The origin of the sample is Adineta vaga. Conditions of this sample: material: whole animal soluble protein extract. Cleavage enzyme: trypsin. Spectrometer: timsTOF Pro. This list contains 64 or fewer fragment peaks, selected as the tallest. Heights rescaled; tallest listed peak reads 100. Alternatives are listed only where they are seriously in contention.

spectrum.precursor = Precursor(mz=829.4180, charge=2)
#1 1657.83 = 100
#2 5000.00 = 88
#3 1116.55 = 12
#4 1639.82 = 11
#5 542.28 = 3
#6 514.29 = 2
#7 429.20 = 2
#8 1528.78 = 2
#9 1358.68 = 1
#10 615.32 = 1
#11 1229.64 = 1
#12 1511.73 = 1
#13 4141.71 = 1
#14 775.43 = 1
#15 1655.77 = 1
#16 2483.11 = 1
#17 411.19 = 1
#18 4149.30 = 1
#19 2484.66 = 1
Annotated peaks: {"775.43": "y_6", "1116.55": "y_9 +PED", "1229.64": "y_10 +L", "615.32": "y_10 2+", "1358.68": "y_11 +E", "1528.78": "y_13 +GL", "429.20": "b_4", "542.28": "b_5 +L", "1511.73": "b_13", "411.19": "b_4-H2O", "514.29": "a_5", "1657.83": "precursor"}
Assignment: EGLELPEDENEKKK, 90%
Modified residues: none
Calculated mass: 1656.8206 Da
Mass error: +0.5 ppm
Matched intensity: 55%
Backbone bonds with an ion: 6 of 13
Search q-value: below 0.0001
Order not fixed by the main ion series: G2-L3, P6-D8, E9-K13